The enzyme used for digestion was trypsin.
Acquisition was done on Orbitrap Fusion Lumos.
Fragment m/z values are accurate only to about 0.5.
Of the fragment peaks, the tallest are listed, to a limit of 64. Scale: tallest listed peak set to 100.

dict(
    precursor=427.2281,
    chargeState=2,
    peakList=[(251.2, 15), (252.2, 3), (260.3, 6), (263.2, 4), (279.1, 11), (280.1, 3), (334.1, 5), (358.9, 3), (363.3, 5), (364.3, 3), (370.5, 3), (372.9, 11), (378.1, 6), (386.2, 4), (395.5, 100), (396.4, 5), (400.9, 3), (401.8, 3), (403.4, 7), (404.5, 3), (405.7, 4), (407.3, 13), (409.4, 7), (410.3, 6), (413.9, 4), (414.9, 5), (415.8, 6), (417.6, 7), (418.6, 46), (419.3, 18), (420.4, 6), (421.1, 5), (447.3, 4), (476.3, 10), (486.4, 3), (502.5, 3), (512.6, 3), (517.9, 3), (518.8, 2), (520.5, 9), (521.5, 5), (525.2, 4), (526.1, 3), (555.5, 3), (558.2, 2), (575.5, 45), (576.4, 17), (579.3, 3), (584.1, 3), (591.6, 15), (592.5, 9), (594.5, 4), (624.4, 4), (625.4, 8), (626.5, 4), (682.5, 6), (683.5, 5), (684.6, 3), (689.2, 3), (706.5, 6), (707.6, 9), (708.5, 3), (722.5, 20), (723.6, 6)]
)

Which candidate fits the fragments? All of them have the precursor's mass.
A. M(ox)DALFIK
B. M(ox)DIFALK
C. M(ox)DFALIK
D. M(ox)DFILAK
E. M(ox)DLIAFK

M(ox)DALFIK, listed as A. b and y ions that find a matching peak: 10 for A, 6 for B, 8 for C, 5 for D and 4 for E.

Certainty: 99%
Fragment assignments: y2 = 260.3, y3 = 407.3, y4 = 520.5, y5 = 591.6, y6 = 706.5, b2 = 263.2, b3 = 334.1, b4 = 447.3, b5 = 594.5, b6 = 707.6, prec-H2O²⁺ = 418.6, b6 iso1 = 708.5